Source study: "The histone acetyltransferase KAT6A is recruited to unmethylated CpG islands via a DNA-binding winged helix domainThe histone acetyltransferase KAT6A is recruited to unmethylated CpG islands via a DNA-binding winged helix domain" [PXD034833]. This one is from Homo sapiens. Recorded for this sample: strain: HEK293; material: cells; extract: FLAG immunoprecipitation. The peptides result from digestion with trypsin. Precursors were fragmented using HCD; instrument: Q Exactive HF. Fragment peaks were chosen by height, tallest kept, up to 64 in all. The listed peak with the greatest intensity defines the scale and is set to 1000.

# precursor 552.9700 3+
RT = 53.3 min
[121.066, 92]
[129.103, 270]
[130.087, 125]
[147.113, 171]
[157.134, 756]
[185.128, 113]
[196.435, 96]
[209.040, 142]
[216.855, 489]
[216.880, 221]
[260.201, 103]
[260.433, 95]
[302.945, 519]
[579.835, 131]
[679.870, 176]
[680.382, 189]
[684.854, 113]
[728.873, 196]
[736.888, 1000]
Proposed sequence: AINAENERIGELSLK
Reliability: fairly confident
Error: +2.4 ppm | Explained intensity: 57% | Protein's organism: Homo sapiens | Order taken from the database: A1-I2, A4-E5, N6-S13
Labelled peaks:
129.10 → y1-H2O
130.09 → y1-NH3
147.11 → y1
157.13 → a2
185.13 → b2
260.20 → y2
579.84 → y10 2+
679.87 → y12 2+
736.89 → y13 2+